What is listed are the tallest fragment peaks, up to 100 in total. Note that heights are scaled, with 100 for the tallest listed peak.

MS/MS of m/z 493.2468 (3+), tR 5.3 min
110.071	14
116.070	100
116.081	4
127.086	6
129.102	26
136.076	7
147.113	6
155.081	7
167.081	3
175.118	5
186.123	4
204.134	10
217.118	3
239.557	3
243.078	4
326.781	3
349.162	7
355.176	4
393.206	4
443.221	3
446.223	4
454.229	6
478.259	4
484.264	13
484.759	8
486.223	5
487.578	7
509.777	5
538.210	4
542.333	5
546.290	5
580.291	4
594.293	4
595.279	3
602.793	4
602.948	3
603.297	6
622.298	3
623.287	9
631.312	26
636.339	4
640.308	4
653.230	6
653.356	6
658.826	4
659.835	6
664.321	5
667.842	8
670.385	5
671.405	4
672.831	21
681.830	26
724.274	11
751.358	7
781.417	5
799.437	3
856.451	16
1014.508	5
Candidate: GPGHHHKPGLGEGTP
Match probability: 99%
Precursor mass error: -2.5 ppm | Explained intensity: 51% | Cleavages seen: 8 of 14 | Order taken from the database: G1-P2, G3-H4, K7-L10, G11-E12
Identified fragments: immonium H (110.071), y1 (116.070), a2 (127.086), b2 (155.081), y2 (217.118), b4 (349.162), internal PGLGE (454.229), b5 (486.223), precursor-NH3^3 (487.578), b10^2 (509.777), b12-NH3^2 (594.293), b12^2 (602.793), b13-H2O^2 (622.298), b6 (623.287), b13^2 (631.312), b14-H2O^2 (672.831), b14^2 (681.830)

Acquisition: Species sampled: Homo sapiens. The proteins were cleaved with trypsin. Fragmentation: HCD; instrument: Orbitrap Exploris 480.